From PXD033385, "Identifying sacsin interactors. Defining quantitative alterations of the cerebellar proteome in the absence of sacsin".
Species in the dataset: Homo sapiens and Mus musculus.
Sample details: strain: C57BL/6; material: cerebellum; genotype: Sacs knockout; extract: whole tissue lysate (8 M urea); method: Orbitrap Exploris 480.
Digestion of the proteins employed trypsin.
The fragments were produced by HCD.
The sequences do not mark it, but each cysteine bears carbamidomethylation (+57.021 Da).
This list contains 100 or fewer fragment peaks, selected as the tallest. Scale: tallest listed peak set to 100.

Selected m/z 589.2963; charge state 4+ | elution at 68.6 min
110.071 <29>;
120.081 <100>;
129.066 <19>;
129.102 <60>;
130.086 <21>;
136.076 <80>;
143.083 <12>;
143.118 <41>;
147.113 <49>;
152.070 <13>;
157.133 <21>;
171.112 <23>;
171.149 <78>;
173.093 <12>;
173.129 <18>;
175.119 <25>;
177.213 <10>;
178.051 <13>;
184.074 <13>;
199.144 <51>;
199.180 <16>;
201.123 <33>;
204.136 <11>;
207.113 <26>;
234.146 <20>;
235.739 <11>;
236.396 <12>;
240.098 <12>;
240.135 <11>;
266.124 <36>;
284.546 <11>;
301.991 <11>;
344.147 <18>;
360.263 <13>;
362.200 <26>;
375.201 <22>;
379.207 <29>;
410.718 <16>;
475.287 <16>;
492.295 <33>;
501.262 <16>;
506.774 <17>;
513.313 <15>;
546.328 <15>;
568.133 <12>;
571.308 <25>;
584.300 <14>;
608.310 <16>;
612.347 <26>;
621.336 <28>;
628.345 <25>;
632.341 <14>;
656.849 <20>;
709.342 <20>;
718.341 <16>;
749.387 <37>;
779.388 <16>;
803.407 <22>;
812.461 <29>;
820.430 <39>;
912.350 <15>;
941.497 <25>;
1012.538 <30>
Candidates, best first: unidentified
Neutral mass: 2353.156 Da